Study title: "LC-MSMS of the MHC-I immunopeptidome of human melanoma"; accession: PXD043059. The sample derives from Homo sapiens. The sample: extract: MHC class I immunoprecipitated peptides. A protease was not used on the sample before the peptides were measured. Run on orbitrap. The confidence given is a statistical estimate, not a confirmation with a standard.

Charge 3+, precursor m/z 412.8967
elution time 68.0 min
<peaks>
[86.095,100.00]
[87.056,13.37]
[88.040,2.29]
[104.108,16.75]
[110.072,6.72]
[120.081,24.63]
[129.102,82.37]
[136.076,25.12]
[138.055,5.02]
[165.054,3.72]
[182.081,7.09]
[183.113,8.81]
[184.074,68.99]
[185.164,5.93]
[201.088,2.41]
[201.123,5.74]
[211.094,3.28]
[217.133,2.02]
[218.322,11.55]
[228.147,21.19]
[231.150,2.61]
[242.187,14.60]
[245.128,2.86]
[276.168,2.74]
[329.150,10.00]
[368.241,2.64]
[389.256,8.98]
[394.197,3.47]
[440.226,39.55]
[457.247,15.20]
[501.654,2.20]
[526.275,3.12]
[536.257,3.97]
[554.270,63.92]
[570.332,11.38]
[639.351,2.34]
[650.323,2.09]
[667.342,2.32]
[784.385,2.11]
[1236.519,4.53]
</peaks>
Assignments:
182.081: y_1 +Y
329.150: y_2 +F
457.247: y_3 +K
570.332: y_4 +I
228.147: b_2 +RA
440.226: b_4 +PD
554.270: b_5 +N
536.257: b_5-18
650.323: b_6-17
526.275: a_5
242.187: internal IK
389.256: internal IKF
86.095: immonium L/I
87.056: immonium N
88.040: immonium D
120.081: immonium F
136.076: immonium Y
Likeliest peptide: RAPDNIIKFY (secure, 99%)
Calculated mass: 1235.6663 Da | Observed mass: 1235.668 Da